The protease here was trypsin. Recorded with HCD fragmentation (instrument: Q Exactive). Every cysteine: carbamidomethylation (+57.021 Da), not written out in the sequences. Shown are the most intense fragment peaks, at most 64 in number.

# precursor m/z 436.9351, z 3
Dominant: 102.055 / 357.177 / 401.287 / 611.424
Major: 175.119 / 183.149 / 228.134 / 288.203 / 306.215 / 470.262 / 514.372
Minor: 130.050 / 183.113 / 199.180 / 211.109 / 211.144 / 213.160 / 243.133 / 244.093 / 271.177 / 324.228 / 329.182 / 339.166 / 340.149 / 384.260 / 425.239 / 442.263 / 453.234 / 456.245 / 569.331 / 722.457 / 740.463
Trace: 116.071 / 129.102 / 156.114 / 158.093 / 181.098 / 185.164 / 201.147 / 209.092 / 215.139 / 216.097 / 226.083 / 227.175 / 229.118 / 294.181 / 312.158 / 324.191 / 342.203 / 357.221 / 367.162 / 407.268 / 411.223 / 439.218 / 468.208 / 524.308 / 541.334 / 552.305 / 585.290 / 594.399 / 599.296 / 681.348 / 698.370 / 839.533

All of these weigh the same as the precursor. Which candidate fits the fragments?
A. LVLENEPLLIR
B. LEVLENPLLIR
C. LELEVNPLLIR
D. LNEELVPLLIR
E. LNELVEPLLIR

Candidate E: LNELVEPLLIR.

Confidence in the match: 0.99
Assignments:
| m/z | ion |
|---|---|
| 611.424 | y5 |
| 401.287 | y3 |
| 357.177 | b3 |
| 102.055 | imm(E) |
| 306.215 | y5(2+) |
| 514.372 | y4 |
| 175.119 | y1 |
| 228.134 | b2 |
| 183.149 | internal PL-28 |
| 470.262 | b4 |
| 288.203 | y2 |
| 244.093 | internal NE |
| 211.144 | internal PL |
| 453.234 | b4-17 |
| 722.457 | y6-18 |
| 456.245 | internal NELV |
| 340.149 | b3-17 |
| 324.228 | internal PLL |
| 199.180 | internal LL-28 |
| 339.166 | b3-18 |
| 271.177 | y2-17 |
| 569.331 | b5 |
| 211.109 | b2-17 |
| 740.463 | y6 |
| 243.133 | internal EL |
| 213.160 | internal LV |
| 384.260 | y3-17 |
| 442.263 | a4 |
| 329.182 | a3 |
| 215.139 | internal EL-28 |
| 342.203 | internal ELV |
| 541.334 | y9(2+) |
| 698.370 | b6 |
| 229.118 | internal VE |
| 185.164 | internal LV-28 |
| 227.175 | internal LL |
| 324.191 | internal ELV-18 |
| 839.533 | y7 |
| 226.083 | internal NE-18 |
| 201.147 | y3(2+) |
| 158.093 | y1-17 |
| 552.305 | b5-17 |
| 594.399 | y5-17 |
| 681.348 | b6-17 |
| 216.097 | internal NE-28 |